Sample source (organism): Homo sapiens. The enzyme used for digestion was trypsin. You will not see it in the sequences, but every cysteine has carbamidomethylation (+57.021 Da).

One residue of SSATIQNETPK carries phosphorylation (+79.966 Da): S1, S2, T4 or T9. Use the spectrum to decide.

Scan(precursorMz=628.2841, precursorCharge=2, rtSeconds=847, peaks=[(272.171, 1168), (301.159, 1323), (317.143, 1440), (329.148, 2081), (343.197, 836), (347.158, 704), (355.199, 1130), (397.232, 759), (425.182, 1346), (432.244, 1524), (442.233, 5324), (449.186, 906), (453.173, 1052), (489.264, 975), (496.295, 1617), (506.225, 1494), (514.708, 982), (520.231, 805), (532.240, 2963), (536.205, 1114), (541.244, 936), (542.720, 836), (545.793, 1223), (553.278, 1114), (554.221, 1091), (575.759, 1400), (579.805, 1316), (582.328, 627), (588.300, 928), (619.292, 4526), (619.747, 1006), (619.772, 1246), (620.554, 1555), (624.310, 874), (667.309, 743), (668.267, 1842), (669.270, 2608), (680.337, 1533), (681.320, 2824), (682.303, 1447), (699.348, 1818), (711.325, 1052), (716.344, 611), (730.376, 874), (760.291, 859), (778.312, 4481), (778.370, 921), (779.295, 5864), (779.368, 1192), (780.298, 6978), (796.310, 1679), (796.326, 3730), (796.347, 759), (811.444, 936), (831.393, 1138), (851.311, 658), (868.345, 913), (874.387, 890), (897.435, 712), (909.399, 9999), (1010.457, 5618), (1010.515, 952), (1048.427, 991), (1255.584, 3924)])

With the modification on T9 there is a fit to y3 at 425.182, y6 at 796.326 and y7 at 909.399; with it on T4 there is not. The modification must be on T9, not on S2, to fit y6 at 796.326, y7 at 909.399 and y8 at 1010.457. The evidence from y6 at 796.326, y7 at 909.399 and y8 at 1010.457 fits T9 and not S1. The location is T9: SSATIQNET[Phospho]PK.

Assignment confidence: 99%
What each peak is: 329.148 = b4-H2O, 343.197 = int TIQ, 347.158 = b4, 425.182 = y3, 442.233 = b5-H2O, 532.240 = y9-H2O++, 536.205 = y4-H2O, 541.244 = y9++, 554.221 = y4, 575.759 = y10-H2O++, 588.300 = b6, 619.772 = p-NH3++, 668.267 = y5, 778.312 = y6-H2O, 779.295 = y6-NH3, 796.326 = y6, 811.444 = y7-H3PO4, 831.393 = b8, 909.399 = y7, 1010.457 = y8